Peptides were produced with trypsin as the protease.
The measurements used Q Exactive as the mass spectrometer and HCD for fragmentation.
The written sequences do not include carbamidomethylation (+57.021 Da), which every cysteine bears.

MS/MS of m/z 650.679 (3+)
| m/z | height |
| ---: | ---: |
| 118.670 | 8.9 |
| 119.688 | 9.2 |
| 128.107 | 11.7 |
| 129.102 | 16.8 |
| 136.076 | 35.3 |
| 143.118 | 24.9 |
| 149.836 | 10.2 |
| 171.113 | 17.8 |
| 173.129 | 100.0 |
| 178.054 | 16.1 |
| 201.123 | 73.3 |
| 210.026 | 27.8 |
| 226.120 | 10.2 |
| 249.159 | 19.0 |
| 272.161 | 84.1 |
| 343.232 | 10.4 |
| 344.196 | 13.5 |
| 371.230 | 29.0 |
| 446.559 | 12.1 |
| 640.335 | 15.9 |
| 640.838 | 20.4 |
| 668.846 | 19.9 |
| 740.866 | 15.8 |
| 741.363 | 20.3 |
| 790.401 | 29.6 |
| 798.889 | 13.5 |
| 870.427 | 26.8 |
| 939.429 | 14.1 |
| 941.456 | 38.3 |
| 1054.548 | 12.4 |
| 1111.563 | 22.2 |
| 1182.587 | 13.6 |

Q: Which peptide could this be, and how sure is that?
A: TVAVVGSGPAGLACAHQLNK
Match confidence: 99%
Competing matches: none found

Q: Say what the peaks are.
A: y7+ at 870.427 | y8+ +A at 941.456 | y9+ +L at 1054.548 | y10+ +G at 1111.563 | y11+ +A at 1182.587 | y12++ +P at 640.335 | y13++ +G at 668.846 | y15++ +GS at 740.866 | y16++ +V at 790.401 | b2+ +TV at 201.123 | b3+ +A at 272.161 | b4+ +V at 371.230 | y1-H2O+ at 129.102 | a2+ at 173.129 | a4+ at 343.232 | internal-VA-CO at 143.118 | internal-VA at 171.113 | internal-GPA at 226.120 | y12++ 13C at 640.838 | y15++ 13C at 741.363

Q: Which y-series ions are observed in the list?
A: y7, y8, y9, y10, y11, y12, y13, y15 and y16.

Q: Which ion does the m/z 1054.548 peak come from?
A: Identity of m/z 1054.548: y9+ - the last 9 residues (LACAHQLNK), charge 1+.

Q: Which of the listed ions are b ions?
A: b2, b3 and b4.

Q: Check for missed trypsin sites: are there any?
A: It has none.